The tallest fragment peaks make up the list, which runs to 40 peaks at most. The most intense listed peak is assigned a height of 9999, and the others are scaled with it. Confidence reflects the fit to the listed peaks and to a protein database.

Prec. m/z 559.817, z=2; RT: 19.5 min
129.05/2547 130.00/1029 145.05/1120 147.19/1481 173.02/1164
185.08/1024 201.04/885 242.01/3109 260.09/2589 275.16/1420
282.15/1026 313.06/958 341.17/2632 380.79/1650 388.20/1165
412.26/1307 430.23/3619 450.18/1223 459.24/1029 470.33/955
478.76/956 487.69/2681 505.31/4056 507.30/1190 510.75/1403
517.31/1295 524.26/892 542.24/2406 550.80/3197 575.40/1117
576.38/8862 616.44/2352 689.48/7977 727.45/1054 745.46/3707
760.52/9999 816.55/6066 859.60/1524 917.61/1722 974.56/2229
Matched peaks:
185.08 → y1
282.15 → y2
505.31 → y4
576.38 → y5
689.48 → y6
760.52 → y7
380.79 → y7^2
859.60 → y8
173.02 → b2
260.09 → b3
430.23 → b5
242.01 → b3-H2O
341.17 → b4-H2O
412.26 → b5-H2O
917.61 → b10-NH3
145.05 → a2
550.80 → parent-H2O^2
Possible peptides:
  DGSVAIASK[+8.0142]PR[+10.0083] [0.99]
Explained intensity: 59%; Cleavages seen: 8 of 10; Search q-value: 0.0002; From protein: Succinyl-CoA:3-ketoacid coenzyme A transferase 1, mitochondrial (OXCT1, P55809); Protein positions: 177-187; Precursor neutral mass: 1117.619 Da

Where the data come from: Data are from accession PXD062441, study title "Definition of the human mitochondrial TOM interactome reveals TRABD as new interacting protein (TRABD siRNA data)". The analysed material came from Homo sapiens. Conditions of this sample: strain: HEK293 Flp-In T-REx; material: whole cell lysate; medium: SILAC DMEM high glucose with 10% dialyzed FBS; time: 72 h after siRNA transfection; silac mix: TRABD siRNA versus non-targeting siRNA. The digest was prepared with trypsin. Mass spectrometer Orbitrap Ascend, fragmentation HCD. Expect fragment mass errors of up to 0.5 m/z.